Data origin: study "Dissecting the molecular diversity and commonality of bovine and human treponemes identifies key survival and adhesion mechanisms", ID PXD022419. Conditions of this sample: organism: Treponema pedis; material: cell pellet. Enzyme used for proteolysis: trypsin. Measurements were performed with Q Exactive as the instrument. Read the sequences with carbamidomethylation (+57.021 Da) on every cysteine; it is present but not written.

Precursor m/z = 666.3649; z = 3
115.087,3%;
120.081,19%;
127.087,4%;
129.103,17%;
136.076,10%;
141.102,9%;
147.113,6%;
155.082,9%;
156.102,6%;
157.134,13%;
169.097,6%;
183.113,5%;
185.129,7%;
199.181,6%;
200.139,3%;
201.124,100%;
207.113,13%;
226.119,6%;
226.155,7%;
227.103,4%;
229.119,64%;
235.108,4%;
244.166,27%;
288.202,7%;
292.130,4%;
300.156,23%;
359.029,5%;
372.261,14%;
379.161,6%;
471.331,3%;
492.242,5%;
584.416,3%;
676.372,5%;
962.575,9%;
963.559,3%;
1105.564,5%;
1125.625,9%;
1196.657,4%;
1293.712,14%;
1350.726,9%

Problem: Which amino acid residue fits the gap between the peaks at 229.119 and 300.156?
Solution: Delta = 71.037; match: alanine (A) (residue mass 71.037).

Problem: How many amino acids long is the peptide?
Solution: 18 residues long.

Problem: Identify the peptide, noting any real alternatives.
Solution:
1. DLAISFGPAYTNYLVKPK, firm

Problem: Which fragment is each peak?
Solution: 201.124 is a2; 229.119 is b2; 244.166 is y2; 300.156 is b3; 120.081 is imm F; 129.103 is y1-18; 1293.712 is y11; 372.261 is y3; 157.134 is internal LA-28; 207.113 is internal SF-28; 136.076 is imm Y; 155.082 is internal GP; 1125.625 is y9; 962.575 is y8; 1350.726 is y12; 141.102 is internal PA-28; 185.129 is internal LA; 226.155 is y2-18; 379.161 is internal YTN; 169.097 is internal PA; 147.113 is y1; 226.119 is internal GPA; 492.242 is internal TNYL; 235.108 is internal SF; 127.087 is internal GP-28; 292.130 is internal SFG; 1196.657 is y10; 471.331 is y4; 584.416 is y5

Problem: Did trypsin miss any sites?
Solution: None.